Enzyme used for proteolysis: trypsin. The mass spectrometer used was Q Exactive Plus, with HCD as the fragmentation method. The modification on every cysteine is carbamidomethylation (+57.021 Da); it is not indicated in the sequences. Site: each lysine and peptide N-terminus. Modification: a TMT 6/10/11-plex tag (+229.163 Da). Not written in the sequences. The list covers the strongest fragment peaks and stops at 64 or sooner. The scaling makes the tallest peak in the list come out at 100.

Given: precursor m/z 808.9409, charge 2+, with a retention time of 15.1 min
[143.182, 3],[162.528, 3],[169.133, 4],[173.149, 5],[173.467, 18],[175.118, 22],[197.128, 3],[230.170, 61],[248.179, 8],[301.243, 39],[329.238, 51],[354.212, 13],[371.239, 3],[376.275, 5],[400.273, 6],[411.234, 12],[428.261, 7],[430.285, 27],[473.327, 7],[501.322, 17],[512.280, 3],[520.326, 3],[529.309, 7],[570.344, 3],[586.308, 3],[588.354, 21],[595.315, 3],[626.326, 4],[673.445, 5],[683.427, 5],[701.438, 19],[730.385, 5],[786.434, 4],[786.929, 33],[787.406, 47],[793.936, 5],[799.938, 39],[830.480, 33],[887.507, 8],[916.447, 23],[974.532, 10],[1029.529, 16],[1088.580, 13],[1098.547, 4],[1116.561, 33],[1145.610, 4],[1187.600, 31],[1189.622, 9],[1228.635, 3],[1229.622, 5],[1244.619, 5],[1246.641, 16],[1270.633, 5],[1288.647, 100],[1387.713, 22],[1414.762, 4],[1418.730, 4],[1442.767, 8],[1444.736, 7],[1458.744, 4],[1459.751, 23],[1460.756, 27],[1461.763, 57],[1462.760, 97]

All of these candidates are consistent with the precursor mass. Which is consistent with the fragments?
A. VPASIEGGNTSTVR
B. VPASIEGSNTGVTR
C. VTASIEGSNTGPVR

It is C, VTASIEGSNTGPVR. Per candidate, the matched b and y ions number 4 for A, 4 for B and 23 for C.

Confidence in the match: almost certain
Fragment matches: 169.133 (internal PV-CO); 175.118 (y1); 197.128 (internal PV); 230.170 (intact tag); 301.243 (a1); 329.238 (b1); 354.212 (y3-NH3); 371.239 (y3); 411.234 (y4-NH3); 428.261 (y4); 430.285 (b2); 473.327 (a3); 501.322 (b3); 512.280 (y5-NH3); 529.309 (y5); 570.344 (b4-H2O); 588.354 (b4); 626.326 (y6-NH3); 673.445 (a5); 683.427 (b5-H2O); 701.438 (b5); 730.385 (y7); 787.406 (y8); 799.938 (parent-H2O++); 830.480 (b6); 887.507 (b7); 916.447 (y9); 974.532 (b8); 1029.529 (y10); 1088.580 (b9); 1098.547 (y11-H2O); 1116.561 (y11); 1187.600 (y12); 1189.622 (b10); 1228.635 (b11-H2O); 1229.622 (b11-NH3); 1246.641 (b11); 1270.633 (y13-H2O); 1288.647 (y13); 1414.762 (a13); 1442.767 (b13)